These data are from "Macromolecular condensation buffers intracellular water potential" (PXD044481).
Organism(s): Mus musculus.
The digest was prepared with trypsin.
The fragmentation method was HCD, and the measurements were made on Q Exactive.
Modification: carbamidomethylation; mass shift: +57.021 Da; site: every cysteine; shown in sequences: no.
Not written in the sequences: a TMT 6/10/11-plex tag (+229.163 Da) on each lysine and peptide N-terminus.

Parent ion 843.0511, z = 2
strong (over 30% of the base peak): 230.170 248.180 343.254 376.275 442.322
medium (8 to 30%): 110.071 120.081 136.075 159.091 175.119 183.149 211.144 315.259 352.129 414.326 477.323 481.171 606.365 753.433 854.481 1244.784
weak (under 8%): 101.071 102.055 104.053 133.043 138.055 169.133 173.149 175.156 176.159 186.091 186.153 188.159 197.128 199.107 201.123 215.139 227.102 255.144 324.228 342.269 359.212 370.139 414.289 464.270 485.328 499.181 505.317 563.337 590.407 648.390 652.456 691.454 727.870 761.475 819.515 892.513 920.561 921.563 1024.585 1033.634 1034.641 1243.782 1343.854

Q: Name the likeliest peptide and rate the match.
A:
1. LVPILTQTLTK, 99%

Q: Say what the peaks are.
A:
- immonium Q, 101.071
- intact tag, 230.170
- a1+, 315.259
- PIL internal, 324.228
- b1+, 343.254
- y1+, 376.275
- a2+, 414.326
- b2+, 442.322
- y2+, 477.323
- y3+, 590.407
- b4+, 652.456
- y4+, 691.454
- y5+, 819.515
- y6+, 920.561
- y9+, 1243.782

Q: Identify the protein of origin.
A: Importin subunit beta-1 (Kpnb1, P70168), residues 322 to 332.